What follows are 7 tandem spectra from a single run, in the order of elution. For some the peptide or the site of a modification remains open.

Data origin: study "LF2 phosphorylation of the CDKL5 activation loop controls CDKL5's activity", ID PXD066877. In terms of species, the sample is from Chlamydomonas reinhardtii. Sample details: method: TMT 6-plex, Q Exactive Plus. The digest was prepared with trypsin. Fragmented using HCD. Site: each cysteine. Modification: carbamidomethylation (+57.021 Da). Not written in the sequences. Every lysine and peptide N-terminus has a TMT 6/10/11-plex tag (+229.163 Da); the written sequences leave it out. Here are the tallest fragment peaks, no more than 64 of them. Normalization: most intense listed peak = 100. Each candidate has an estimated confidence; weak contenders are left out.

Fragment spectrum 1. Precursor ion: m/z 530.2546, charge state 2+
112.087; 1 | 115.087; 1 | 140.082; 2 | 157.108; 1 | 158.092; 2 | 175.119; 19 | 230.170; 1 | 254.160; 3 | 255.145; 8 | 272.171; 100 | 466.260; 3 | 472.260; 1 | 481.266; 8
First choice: AASTASS(+79.97)R [0.30]; or AASTAS(+79.97)SR [0.10]; or AAS(+79.97)TASSR [0.10]; or AAST(+79.97)ASSR [0.10]; or something unlisted [0.40]
Peak annotations (first sequence):
112.087; 1 imm. R-NH3 | 115.087; 1 none | 140.082; 2 none | 157.108; 1 y1-H2O | 158.092; 2 y1-NH3 | 175.119; 19 y1 | 230.170; 1 intact tag | 254.160; 3 none | 255.145; 8 none | 272.171; 100 none | 466.260; 3 none | 472.260; 1 none | 481.266; 8 precursor-H3PO4²⁺

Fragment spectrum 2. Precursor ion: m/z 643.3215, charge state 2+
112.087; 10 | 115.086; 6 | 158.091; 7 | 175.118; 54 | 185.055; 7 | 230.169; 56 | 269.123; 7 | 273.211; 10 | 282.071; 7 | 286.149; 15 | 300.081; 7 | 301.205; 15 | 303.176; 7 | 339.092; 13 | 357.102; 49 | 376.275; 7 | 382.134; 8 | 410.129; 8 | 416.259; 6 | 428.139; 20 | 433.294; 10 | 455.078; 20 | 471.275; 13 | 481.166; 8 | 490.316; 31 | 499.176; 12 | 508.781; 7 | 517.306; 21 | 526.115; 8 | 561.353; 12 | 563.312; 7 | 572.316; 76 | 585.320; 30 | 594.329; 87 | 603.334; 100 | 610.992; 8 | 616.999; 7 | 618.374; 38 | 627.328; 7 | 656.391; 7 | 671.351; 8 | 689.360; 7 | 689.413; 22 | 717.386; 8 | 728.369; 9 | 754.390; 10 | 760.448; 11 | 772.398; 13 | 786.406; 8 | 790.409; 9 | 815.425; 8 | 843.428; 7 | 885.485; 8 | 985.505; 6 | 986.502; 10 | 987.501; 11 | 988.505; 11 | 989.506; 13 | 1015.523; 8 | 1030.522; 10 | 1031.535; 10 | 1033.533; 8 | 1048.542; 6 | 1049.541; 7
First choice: ATS(+79.97)AETIQR [0.90]; or AT(+79.97)SAETIQR [0.05]
Precursor mass error: +0.5 ppm | Intensity explained: 33% | Backbone bonds with an ion: 6 of 8 | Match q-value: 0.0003
Peak annotations (first sequence):
112.087; 10 imm. R-NH3 | 115.086; 6 none | 158.091; 7 y1-NH3 | 175.118; 54 y1 | 185.055; 7 none | 230.169; 56 intact tag | 269.123; 7 none | 273.211; 10 a1 | 282.071; 7 none | 286.149; 15 y2-NH3 | 300.081; 7 none | 301.205; 15 b1 | 303.176; 7 y2 | 339.092; 13 none | 357.102; 49 none | 376.275; 7 none | 382.134; 8 none | 410.129; 8 none | 416.259; 6 y3 | 428.139; 20 none | 433.294; 10 none | 455.078; 20 none | 471.275; 13 b3-H3PO4 | 481.166; 8 none | 490.316; 31 none | 499.176; 12 none | 508.781; 7 none | 517.306; 21 y4 | 526.115; 8 none | 561.353; 12 none | 563.312; 7 none | 572.316; 76 none | 585.320; 30 none | 594.329; 87 precursor-H3PO4²⁺ | 603.334; 100 none | 610.992; 8 none | 616.999; 7 none | 618.374; 38 none | 627.328; 7 none | 656.391; 7 none | 671.351; 8 b5-H3PO4 | 689.360; 7 none | 689.413; 22 none | 717.386; 8 y6 | 728.369; 9 none | 754.390; 10 none | 760.448; 11 none | 772.398; 13 b6-H3PO4 | 786.406; 8 y7-H3PO4 | 790.409; 9 none | 815.425; 8 none | 843.428; 7 none | 885.485; 8 b7-H3PO4 | 985.505; 6 none | 986.502; 10 none | 987.501; 11 none | 988.505; 11 none | 989.506; 13 none | 1015.523; 8 none | 1030.522; 10 none | 1031.535; 10 none | 1033.533; 8 none | 1048.542; 6 none | 1049.541; 7 none

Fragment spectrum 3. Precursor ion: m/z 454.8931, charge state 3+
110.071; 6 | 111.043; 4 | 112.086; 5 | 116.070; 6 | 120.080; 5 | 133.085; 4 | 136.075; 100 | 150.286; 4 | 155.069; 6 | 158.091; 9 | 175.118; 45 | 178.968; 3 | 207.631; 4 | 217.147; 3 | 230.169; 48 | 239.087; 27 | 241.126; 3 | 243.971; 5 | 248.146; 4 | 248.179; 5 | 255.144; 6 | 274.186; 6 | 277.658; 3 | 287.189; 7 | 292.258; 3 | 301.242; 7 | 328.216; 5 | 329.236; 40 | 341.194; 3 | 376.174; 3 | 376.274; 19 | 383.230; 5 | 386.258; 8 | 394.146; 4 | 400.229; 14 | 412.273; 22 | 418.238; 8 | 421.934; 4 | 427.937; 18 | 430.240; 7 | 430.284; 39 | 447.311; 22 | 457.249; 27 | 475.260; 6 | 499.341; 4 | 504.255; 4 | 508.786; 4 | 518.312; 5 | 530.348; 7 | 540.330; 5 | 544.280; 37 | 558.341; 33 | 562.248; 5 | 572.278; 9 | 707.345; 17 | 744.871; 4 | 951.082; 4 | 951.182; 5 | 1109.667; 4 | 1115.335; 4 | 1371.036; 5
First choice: VTQYS(+79.97)GGSVR [0.90]; or VTQYSGGS(+79.97)VR [0.10]
Precursor mass error: +2.3 ppm | Intensity explained: 65% | Backbone bonds with an ion: 7 of 9
Peak annotations (first sequence):
110.071; 6 none | 111.043; 4 none | 112.086; 5 imm. R-NH3 | 116.070; 6 none | 120.080; 5 none | 133.085; 4 none | 136.075; 100 imm. Y | 150.286; 4 none | 155.069; 6 none | 158.091; 9 y1-NH3 | 175.118; 45 y1 | 178.968; 3 none | 207.631; 4 none | 217.147; 3 none | 230.169; 48 intact tag | 239.087; 27 none | 241.126; 3 none | 243.971; 5 none | 248.146; 4 none | 248.179; 5 none | 255.144; 6 none | 274.186; 6 y2 | 277.658; 3 none | 287.189; 7 none | 292.258; 3 none | 301.242; 7 a1 | 328.216; 5 none | 329.236; 40 b1 | 341.194; 3 none | 376.174; 3 none | 376.274; 19 none | 383.230; 5 none | 386.258; 8 none | 394.146; 4 none | 400.229; 14 y4-H2O | 412.273; 22 b2-H2O | 418.238; 8 y4 | 421.934; 4 none | 427.937; 18 none | 430.240; 7 none | 430.284; 39 b2 | 447.311; 22 none | 457.249; 27 y5-H2O | 475.260; 6 y5 | 499.341; 4 none | 504.255; 4 none | 508.786; 4 none | 518.312; 5 none | 530.348; 7 a3 | 540.330; 5 b3-H2O | 544.280; 37 y6-H3PO4 | 558.341; 33 b3 | 562.248; 5 none | 572.278; 9 none | 707.345; 17 y7-H3PO4 | 744.871; 4 none | 951.082; 4 none | 951.182; 5 none | 1109.667; 4 none | 1115.335; 4 none | 1371.036; 5 none

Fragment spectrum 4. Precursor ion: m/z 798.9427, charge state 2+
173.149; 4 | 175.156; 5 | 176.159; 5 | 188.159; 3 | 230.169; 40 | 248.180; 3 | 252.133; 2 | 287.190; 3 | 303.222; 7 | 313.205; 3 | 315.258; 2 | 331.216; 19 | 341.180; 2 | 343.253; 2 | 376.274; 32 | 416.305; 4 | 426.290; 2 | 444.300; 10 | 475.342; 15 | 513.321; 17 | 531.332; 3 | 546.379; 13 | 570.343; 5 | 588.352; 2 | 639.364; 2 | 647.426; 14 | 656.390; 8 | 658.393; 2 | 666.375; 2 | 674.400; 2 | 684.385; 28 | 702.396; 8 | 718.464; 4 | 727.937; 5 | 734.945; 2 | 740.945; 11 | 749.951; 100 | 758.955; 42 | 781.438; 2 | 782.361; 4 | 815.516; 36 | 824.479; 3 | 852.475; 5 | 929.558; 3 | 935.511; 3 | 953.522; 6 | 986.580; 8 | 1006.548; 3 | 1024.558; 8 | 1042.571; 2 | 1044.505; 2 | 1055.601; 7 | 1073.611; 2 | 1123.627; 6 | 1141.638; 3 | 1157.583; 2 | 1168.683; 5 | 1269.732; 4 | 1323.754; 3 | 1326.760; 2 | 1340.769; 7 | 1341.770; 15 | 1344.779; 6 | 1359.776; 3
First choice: TLS(+79.97)GNPATAVK [0.99]
Precursor mass error: +1.2 ppm | Intensity explained: 69% | Backbone bonds with an ion: 10 of 10
Peak annotations:
173.149; 4 none | 175.156; 5 none | 176.159; 5 none | 188.159; 3 none | 230.169; 40 intact tag | 248.180; 3 none | 252.133; 2 none | 287.190; 3 none | 303.222; 7 a1 | 313.205; 3 none | 315.258; 2 none | 331.216; 19 b1 | 341.180; 2 internal-PATA | 343.253; 2 none | 376.274; 32 y1 | 416.305; 4 a2 | 426.290; 2 b2-H2O | 444.300; 10 b2 | 475.342; 15 y2 | 513.321; 17 b3-H3PO4 | 531.332; 3 none | 546.379; 13 y3 | 570.343; 5 b4-H3PO4 | 588.352; 2 none | 639.364; 2 none | 647.426; 14 y4 | 656.390; 8 none | 658.393; 2 none | 666.375; 2 none | 674.400; 2 none | 684.385; 28 b5-H3PO4 | 702.396; 8 none | 718.464; 4 y5 | 727.937; 5 none | 734.945; 2 none | 740.945; 11 none | 749.951; 100 precursor-H3PO4²⁺ | 758.955; 42 none | 781.438; 2 b6-H3PO4 | 782.361; 4 b5 | 815.516; 36 y6 | 824.479; 3 none | 852.475; 5 b7-H3PO4 | 929.558; 3 y7 | 935.511; 3 none | 953.522; 6 b8-H3PO4 | 986.580; 8 y8 | 1006.548; 3 none | 1024.558; 8 b9-H3PO4 | 1042.571; 2 none | 1044.505; 2 none | 1055.601; 7 y9-H3PO4 | 1073.611; 2 none | 1123.627; 6 b10-H3PO4 | 1141.638; 3 none | 1157.583; 2 none | 1168.683; 5 y10-H3PO4 | 1269.732; 4 none | 1323.754; 3 none | 1326.760; 2 none | 1340.769; 7 none | 1341.770; 15 none | 1344.779; 6 none | 1359.776; 3 none

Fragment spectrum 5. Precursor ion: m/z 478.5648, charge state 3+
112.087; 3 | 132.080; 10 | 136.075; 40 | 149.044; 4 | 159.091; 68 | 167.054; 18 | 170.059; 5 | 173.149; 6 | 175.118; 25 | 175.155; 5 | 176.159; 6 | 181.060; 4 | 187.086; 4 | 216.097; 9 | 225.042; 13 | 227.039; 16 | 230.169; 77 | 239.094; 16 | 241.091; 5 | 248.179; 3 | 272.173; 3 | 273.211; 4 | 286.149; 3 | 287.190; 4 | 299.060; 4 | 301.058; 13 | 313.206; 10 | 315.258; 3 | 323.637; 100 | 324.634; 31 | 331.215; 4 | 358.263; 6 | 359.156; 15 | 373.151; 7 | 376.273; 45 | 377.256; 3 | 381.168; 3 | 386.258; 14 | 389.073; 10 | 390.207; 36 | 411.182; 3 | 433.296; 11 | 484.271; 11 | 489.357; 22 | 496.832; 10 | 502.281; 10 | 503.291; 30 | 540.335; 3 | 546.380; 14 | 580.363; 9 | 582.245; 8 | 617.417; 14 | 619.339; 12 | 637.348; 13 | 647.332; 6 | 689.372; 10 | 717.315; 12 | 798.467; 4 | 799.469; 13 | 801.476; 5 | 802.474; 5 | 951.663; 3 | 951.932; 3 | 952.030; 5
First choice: T(+79.97)GGGYWISQR [0.55]; or TGGGY(+79.97)WISQR [0.40]
Peak annotations (first sequence):
112.087; 3 imm. R-NH3 | 132.080; 10 none | 136.075; 40 imm. Y | 149.044; 4 none | 159.091; 68 imm. W | 167.054; 18 none | 170.059; 5 none | 173.149; 6 none | 175.118; 25 y1 | 175.155; 5 none | 176.159; 6 none | 181.060; 4 none | 187.086; 4 none | 216.097; 9 none | 225.042; 13 none | 227.039; 16 none | 230.169; 77 intact tag | 239.094; 16 none | 241.091; 5 none | 248.179; 3 none | 272.173; 3 none | 273.211; 4 none | 286.149; 3 y2-NH3 | 287.190; 4 none | 299.060; 4 none | 301.058; 13 none | 313.206; 10 none | 315.258; 3 none | 323.637; 100 none | 324.634; 31 none | 331.215; 4 none | 358.263; 6 none | 359.156; 15 none | 373.151; 7 none | 376.273; 45 none | 377.256; 3 none | 381.168; 3 none | 386.258; 14 none | 389.073; 10 none | 390.207; 36 y3 | 411.182; 3 b1 | 433.296; 11 none | 484.271; 11 b4-H3PO4 | 489.357; 22 none | 496.832; 10 none | 502.281; 10 none | 503.291; 30 y4 | 540.335; 3 none | 546.380; 14 none | 580.363; 9 none | 582.245; 8 b4 | 617.417; 14 none | 619.339; 12 none | 637.348; 13 none | 647.332; 6 b5-H3PO4 | 689.372; 10 y5 | 717.315; 12 none | 798.467; 4 none | 799.469; 13 none | 801.476; 5 none | 802.474; 5 none | 951.663; 3 none | 951.932; 3 none | 952.030; 5 none

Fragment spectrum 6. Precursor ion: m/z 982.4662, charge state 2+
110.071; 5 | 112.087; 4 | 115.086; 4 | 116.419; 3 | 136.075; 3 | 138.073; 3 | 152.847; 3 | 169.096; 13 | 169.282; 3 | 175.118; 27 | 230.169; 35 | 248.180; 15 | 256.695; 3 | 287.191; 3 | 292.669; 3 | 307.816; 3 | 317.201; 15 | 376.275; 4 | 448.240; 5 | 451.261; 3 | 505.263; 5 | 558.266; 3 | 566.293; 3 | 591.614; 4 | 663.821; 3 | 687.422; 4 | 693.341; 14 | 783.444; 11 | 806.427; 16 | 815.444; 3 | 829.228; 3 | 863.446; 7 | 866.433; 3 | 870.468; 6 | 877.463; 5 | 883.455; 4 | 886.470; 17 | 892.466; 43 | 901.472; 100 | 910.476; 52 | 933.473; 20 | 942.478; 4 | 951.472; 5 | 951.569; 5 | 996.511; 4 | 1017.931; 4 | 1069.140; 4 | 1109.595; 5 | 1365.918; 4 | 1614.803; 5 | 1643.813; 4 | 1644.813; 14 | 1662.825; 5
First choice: SMGSTLGS(+79.97)SGGGAM(+15.99)LVAR [0.45]; or SMGSTLGSS(+79.97)GGGAM(+15.99)LVAR [0.45]
Peak annotations (first sequence):
110.071; 5 none | 112.087; 4 imm. R-NH3 | 115.086; 4 none | 116.419; 3 none | 136.075; 3 none | 138.073; 3 none | 152.847; 3 none | 169.096; 13 none | 169.282; 3 none | 175.118; 27 y1 | 230.169; 35 intact tag | 248.180; 15 none | 256.695; 3 none | 287.191; 3 none | 292.669; 3 none | 307.816; 3 none | 317.201; 15 b1 | 376.275; 4 none | 448.240; 5 b2 | 451.261; 3 none | 505.263; 5 b3 | 558.266; 3 none | 566.293; 3 none | 591.614; 4 none | 663.821; 3 none | 687.422; 4 none | 693.341; 14 b5 | 783.444; 11 y9-CH4SO | 806.427; 16 b6 | 815.444; 3 none | 829.228; 3 none | 863.446; 7 b7 | 866.433; 3 none | 870.468; 6 none | 877.463; 5 none | 883.455; 4 none | 886.470; 17 none | 892.466; 43 none | 901.472; 100 none | 910.476; 52 none | 933.473; 20 precursor-H3PO4²⁺ | 942.478; 4 none | 951.472; 5 none | 951.569; 5 none | 996.511; 4 none | 1017.931; 4 none | 1069.140; 4 none | 1109.595; 5 none | 1365.918; 4 none | 1614.803; 5 none | 1643.813; 4 none | 1644.813; 14 none | 1662.825; 5 none

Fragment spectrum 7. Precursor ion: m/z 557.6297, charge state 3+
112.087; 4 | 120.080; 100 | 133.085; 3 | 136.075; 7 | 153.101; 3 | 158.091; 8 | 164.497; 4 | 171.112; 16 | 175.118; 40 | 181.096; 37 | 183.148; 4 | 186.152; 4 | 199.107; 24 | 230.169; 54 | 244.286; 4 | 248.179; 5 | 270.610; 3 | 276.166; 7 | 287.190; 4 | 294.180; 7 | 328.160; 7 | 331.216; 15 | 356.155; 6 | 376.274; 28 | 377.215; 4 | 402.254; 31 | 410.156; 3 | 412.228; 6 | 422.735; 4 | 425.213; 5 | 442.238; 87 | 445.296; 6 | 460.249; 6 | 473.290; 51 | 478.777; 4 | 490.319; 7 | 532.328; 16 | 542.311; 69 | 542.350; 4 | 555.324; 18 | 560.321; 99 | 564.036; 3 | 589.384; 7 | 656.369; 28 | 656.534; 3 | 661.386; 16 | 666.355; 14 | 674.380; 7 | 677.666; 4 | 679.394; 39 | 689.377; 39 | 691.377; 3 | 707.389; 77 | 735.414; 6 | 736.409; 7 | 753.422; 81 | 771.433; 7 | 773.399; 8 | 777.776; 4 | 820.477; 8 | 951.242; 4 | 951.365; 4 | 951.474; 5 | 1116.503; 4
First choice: TAASFLPTIPS(+79.97)TR [0.90]
Precursor mass error: +1.8 ppm | Intensity explained: 80% | Backbone bonds with an ion: 9 of 12 | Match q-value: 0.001
Peak annotations:
112.087; 4 imm. R-NH3 | 120.080; 100 imm. F | 133.085; 3 none | 136.075; 7 none | 153.101; 3 none | 158.091; 8 y1-NH3 | 164.497; 4 none | 171.112; 16 internal-PT-CO | 175.118; 40 y1 | 181.096; 37 internal-PT-H2O | 183.148; 4 none | 186.152; 4 none | 199.107; 24 internal-PT | 230.169; 54 intact tag | 244.286; 4 none | 248.179; 5 none | 270.610; 3 y4²⁺ | 276.166; 7 y2 | 287.190; 4 none | 294.180; 7 none | 328.160; 7 none | 331.216; 15 b1 | 356.155; 6 none | 376.274; 28 none | 377.215; 4 y7-H3PO4²⁺ | 402.254; 31 b2 | 410.156; 3 none | 412.228; 6 none | 422.735; 4 none | 425.213; 5 none | 442.238; 87 y4-H3PO4 | 445.296; 6 a3 | 460.249; 6 none | 473.290; 51 b3 | 478.777; 4 none | 490.319; 7 none | 532.328; 16 a4 | 542.311; 69 b4-H2O | 542.350; 4 none | 555.324; 18 y5-H3PO4 | 560.321; 99 b4 | 564.036; 3 none | 589.384; 7 none | 656.369; 28 y6-H3PO4 | 656.534; 3 none | 661.386; 16 none | 666.355; 14 none | 674.380; 7 none | 677.666; 4 none | 679.394; 39 a5 | 689.377; 39 b5-H2O | 691.377; 3 none | 707.389; 77 b5 | 735.414; 6 none | 736.409; 7 none | 753.422; 81 y7-H3PO4 | 771.433; 7 none | 773.399; 8 none | 777.776; 4 none | 820.477; 8 b6 | 951.242; 4 none | 951.365; 4 none | 951.474; 5 none | 1116.503; 4 none